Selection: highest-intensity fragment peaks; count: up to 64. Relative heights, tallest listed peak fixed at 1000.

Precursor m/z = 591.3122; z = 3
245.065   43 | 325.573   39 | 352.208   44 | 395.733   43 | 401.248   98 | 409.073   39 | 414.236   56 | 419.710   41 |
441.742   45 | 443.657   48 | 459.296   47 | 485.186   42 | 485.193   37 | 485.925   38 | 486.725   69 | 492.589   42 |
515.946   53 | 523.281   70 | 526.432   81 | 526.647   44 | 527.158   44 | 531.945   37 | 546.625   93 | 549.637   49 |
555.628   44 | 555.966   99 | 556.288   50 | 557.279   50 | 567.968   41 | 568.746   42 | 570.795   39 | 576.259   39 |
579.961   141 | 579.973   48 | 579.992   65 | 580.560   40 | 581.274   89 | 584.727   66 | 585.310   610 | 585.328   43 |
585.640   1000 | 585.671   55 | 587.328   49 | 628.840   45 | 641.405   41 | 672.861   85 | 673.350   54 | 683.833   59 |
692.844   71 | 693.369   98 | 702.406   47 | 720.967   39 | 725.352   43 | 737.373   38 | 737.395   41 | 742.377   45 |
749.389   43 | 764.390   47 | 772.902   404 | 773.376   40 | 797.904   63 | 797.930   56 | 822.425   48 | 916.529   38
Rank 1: QVAEGNKEDVDKAVKAA
Posterior probability: 99%
Not ruled out: none close
PTMs: none
Formula: C74H126N22O28
Precursor mass error: +2.0 ppm
Share of listed intensity explained: 56%
Cleavages seen: 11 of 16
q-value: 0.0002
Protein's organism: Mus musculus
Peak annotations: y8++ 401.248; internal VDKA 414.236; b8-H2O++ 419.710; y5 459.296; y10++ 523.281; b6-H2O 581.274; p-H2O+++ 585.310; p-NH3+++ 585.640; y11++ 587.328; y13++ 672.861; b13-H2O++ 683.833; b13++ 692.844; y7 702.406; y14++ 737.373; b14++ 742.377; y15-NH3++ 764.390; y15++ 772.902; b15-NH3++ 797.904; y16++ 822.425

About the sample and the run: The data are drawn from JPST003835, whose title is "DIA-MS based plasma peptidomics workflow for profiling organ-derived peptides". The specimen is from Mus musculus. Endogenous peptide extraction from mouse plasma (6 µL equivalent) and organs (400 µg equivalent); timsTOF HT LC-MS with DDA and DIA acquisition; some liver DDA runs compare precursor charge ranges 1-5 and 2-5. Recorded for this sample: material: liver; extract: endogenous peptide extract. Digestion enzyme: none used. For these measurements the instrument was timsTOF HT.